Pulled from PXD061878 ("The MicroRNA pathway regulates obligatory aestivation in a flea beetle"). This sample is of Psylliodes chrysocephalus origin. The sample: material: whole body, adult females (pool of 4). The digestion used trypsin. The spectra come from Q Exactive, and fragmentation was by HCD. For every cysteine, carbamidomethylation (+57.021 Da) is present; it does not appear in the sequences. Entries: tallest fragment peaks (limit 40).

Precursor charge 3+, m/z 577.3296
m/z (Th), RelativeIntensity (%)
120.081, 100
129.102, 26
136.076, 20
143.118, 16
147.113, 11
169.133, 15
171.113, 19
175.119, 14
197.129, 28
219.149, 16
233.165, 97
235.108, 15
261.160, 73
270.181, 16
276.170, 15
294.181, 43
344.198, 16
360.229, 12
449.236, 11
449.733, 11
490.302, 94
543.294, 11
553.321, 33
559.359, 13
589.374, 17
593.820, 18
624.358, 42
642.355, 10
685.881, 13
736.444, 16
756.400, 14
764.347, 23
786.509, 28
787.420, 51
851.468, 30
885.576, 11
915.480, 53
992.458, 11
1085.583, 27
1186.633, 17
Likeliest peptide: LFVALTGIQYAGAHLR
Assignment confidence: 99%
Chemical formula: C81H128N22O20
Precursor error: -0.3 ppm
Intensity explained: 58%
Bonds covered: 9 of 15
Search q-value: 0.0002
Organism: Psylliodes chrysocephalus
Residues the ladder does not order: L1-F2, A4-L5, G7-I8, G12-L15
What each peak is: 175.119: y1; 553.321: y5; 624.358: y6; 787.420: y7; 915.480: y8; 1085.583: y10; 543.294: y10²⁺; 1186.633: y11; 593.820: y11²⁺; 685.881: y13²⁺; 261.160: b2; 360.229: b3; 449.733: y8-NH3²⁺; 233.165: a2; 143.118: internal VA-CO; 171.113: internal VA; 235.108: internal YA; 120.081: imm F; 136.076: imm Y